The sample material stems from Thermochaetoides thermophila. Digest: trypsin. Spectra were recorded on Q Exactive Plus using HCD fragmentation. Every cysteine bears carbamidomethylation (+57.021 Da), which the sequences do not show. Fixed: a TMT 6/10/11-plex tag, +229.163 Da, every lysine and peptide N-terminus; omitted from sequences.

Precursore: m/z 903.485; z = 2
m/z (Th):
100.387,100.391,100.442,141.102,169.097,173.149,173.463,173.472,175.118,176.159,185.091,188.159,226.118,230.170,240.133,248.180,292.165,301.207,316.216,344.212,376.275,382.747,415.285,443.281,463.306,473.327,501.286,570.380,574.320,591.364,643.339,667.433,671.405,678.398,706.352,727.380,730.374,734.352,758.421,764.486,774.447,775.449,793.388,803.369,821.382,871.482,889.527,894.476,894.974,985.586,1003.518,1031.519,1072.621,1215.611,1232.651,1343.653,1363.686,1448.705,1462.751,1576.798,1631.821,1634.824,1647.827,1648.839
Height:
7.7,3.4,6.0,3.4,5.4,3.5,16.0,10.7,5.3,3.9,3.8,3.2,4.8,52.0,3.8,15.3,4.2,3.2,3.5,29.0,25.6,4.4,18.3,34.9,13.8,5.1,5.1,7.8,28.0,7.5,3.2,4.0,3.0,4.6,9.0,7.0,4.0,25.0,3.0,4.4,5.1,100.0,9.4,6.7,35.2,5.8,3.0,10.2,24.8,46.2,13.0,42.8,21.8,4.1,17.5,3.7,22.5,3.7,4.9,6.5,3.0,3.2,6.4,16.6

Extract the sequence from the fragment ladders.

Precursor m/z = 903.485, charge = 2+, neutral mass = 1804.955 Da.

Here is the y series, read from the C-terminus and starting from water plus a proton (19.018):
y1 376.275: +357.257 = K(+229.16)
y2 463.306: +87.031 = S
y3 591.364: +128.058 = Q
y4 678.398: +87.034 = S
y5 775.449: +97.051 = P
y7 985.586: +210.137 = maybe L/I + P; order not shown
y8 1072.621: +87.035 = S
y9 1232.651: +160.030 = C(+57.02)
y10 1363.686: +131.035 = M
y11 1462.751: +99.065 = V
Remainder from the last y ion to MH+: 343.21 = N with the terminal +229.16

With a proton (1.007) as the starting point, the b ladder from the N-terminus reads:
b1 344.212: +343.205 = N with the terminal +229.16
b2 443.281: +99.069 = V
b3 574.320: +131.039 = M
b4 734.352: +160.032 = C(+57.02)
b5 821.382: +87.030 = S
b7 1031.519: +210.137 = maybe L/I + P; order not shown
b9 1215.611: +184.092 = maybe P + S; order not shown
b10 1343.653: +128.042 = Q
The gap from the last b ion to the whole peptide (MH+, less water) is 444.30, which corresponds to maybe K(+229.16) + S; order not shown

Reading, N- to C-terminus: NVMCS<gap 210.137>PSQSK (unresolved stretches are given as masses).

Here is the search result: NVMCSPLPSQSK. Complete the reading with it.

- PL: calculated 210.137, observed 210.137
Calculated mass 1804.958 Da; observed 1804.955 Da.

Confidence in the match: 0.99
Annotated peaks: 775.449 -> y5, 230.170 -> intact tag, 985.586 -> y7, 1031.519 -> b7, 821.382 -> b5, 443.281 -> b2, 344.212 -> b1, 574.320 -> b3, 376.275 -> y1, 734.352 -> b4, 894.974 -> prec-NH3²⁺, 1363.686 -> y10, 1072.621 -> y8, 415.285 -> a2, 1232.651 -> y9, 463.306 -> y2, 1003.518 -> a7, 894.476 -> prec-H2O²⁺, 793.388 -> a5, 706.352 -> a4, 591.364 -> y3, 803.369 -> b5-H2O, 1462.751 -> y11, 678.398 -> y4, 1215.611 -> b9, 185.091 -> int(SP), 1343.653 -> b10, 316.216 -> a1, 758.421 -> y5-NH3